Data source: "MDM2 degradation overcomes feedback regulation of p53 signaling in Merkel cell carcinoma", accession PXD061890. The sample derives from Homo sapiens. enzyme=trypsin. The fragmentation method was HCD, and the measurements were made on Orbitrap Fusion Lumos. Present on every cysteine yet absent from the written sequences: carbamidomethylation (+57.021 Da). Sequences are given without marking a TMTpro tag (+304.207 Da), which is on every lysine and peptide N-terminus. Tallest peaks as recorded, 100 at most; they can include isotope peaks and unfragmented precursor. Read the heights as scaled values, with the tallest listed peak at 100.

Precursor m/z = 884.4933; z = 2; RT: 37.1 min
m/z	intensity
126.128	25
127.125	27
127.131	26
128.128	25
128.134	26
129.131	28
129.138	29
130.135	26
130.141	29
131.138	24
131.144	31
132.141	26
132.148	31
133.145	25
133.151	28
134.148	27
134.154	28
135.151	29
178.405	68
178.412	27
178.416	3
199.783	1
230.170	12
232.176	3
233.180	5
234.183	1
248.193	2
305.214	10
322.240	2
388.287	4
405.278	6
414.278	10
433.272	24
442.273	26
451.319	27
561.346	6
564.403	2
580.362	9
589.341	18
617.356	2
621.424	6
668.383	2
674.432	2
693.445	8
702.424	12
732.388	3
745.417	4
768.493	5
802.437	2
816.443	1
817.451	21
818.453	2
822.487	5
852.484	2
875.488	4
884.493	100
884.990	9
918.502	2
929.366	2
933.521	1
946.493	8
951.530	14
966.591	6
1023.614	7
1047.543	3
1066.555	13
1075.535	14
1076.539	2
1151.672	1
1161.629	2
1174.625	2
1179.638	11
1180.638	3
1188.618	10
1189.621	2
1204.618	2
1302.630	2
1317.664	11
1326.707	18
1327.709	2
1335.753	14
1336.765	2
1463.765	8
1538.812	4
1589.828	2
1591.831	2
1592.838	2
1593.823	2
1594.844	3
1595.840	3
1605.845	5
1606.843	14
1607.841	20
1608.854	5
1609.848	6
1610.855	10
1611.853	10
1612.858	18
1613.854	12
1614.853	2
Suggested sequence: HFIDEELEK
Reliability: 99%
Lower-ranked matches: n/a
Theoretical neutral mass: 1766.9700 Da | Error: +1.2 ppm | Cleavages seen: 8 of 8 | From protein: Histone-lysine N-methyltransferase SETDB1 (SETDB1, Q15047) | Protein's organism: Homo sapiens | Observed mass: 1766.972 Da
Assignments: y1 (451.319) | y2 (580.362) | y3 (693.445) | y4 (822.487) | y5 (951.530) | y6 (1066.555) | y7 (1179.638) | y8 (1326.707) | b1 (442.273) | b2 (589.341) | b3 (702.424) | b4 (817.451) | b5 (946.493) | b6 (1075.535) | b7 (1188.618) | b8 (1317.664) | y5-H2O (933.521) | y7-H2O (1161.629) | a1 (414.278) | a2 (561.346) | a3 (674.432) | a5 (918.502) | a6 (1047.543) | parent-H2O 2+ (875.488) | parent 2+ (884.493) | tag ion (305.214) | tag reporter (126.128) | tag reporter (127.125) | tag reporter (127.131) | tag reporter (128.128) | tag reporter (128.134) | tag reporter (129.131) | tag reporter (129.138) | tag reporter (130.135) | tag reporter (130.141) | tag reporter (131.138) | tag reporter (131.144) | tag reporter (132.141) | tag reporter (132.148) | tag reporter (133.145) | tag reporter (133.151) | tag reporter (134.148) | tag reporter (134.154) | tag reporter (135.151) | b4 13C (818.453) | parent 2+ 13C (884.990) | b6 13C (1076.539) | y7 13C (1180.638) | b7 13C (1189.621) | y8 13C (1327.709)